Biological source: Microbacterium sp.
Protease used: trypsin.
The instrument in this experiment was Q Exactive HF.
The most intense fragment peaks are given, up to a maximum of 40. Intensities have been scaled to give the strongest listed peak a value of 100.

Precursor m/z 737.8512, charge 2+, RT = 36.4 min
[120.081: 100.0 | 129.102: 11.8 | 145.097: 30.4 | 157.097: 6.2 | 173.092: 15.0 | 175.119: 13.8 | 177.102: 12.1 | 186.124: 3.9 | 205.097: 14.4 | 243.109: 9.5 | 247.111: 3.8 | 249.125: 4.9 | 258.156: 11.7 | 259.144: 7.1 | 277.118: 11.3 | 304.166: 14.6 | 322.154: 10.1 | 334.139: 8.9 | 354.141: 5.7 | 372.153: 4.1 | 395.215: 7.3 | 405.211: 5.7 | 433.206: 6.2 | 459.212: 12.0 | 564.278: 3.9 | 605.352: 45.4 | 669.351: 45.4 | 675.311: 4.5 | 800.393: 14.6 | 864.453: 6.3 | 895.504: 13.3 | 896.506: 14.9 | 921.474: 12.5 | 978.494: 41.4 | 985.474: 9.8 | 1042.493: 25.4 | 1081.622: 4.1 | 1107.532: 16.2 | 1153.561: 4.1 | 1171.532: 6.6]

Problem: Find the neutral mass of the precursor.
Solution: Neutral mass: 1473.688 Da; formula: (m/z − 1.00728) × 2.

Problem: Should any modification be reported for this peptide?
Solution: Yes. Modification list: oxidation on M12.

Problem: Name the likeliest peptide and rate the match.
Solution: VGFEGGQMPLHM(ox)R (0.99)

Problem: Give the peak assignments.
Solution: 120.08 [imm(F)] | 129.10 [a2] | 157.10 [b2] | 175.12 [y1] | 177.10 [internal GF-CO] | 205.10 [internal GF] | 243.11 [internal GGQ] | 249.13 [internal FE-CO] | 258.16 [y2-CH4SO] | 277.12 [internal FE] | 304.17 [b3] | 322.15 [y2] | 334.14 [internal GFE] | 372.15 [internal EGGQ] | 395.22 [y3-CH4SO] | 405.21 [a4] | 433.21 [b4] | 459.21 [y3] | 605.35 [y5-CH4SO] | 669.35 [y5] | 675.31 [b7] | 800.39 [y6] | 864.45 [y7-CH4SO] | 921.47 [y8-CH4SO] | 978.49 [y9-CH4SO] | 985.47 [y8] | 1042.49 [y9] | 1107.53 [y10-CH4SO] | 1153.56 [b11] | 1171.53 [y10]

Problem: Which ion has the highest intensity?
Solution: The peak at m/z 120.081 comes from imm(F), that is, the immonium ion of phenylalanine.